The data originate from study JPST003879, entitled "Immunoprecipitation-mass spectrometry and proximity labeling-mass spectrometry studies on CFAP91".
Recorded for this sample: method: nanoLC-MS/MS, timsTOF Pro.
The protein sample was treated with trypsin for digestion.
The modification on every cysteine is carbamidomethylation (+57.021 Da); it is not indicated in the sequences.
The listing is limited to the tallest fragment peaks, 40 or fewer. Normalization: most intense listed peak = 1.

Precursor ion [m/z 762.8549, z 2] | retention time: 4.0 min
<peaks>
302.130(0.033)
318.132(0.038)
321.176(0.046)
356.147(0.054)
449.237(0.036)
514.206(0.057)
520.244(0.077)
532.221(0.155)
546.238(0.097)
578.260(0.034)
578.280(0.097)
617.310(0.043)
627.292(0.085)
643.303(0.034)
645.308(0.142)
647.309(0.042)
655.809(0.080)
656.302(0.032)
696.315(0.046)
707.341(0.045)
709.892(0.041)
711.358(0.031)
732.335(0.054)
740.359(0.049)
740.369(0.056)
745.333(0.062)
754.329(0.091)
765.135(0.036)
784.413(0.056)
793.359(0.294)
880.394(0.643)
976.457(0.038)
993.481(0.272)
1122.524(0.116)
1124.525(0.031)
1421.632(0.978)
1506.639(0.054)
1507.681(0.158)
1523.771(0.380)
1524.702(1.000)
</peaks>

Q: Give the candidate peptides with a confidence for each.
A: VDSTELSSQEQSSK
Reliability: 0.99
Close rivals: none close

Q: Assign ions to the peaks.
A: 302.130 b3 | 321.176 y3 | 449.237 y4 | 514.206 b5-H2O | 532.221 b5 | 578.280 y5 | 617.310 a6 | 627.292 b6-H2O | 645.308 b6 | 655.809 y12++ | 732.335 b7 | 754.329 precursor-NH3++ | 793.359 y7 | 880.394 y8 | 976.457 y9-NH3 | 993.481 y9 | 1122.524 y10 | 1524.702 precursor

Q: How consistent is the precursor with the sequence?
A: The deviation from the calculated m/z of 762.8548 is +0.1 ppm.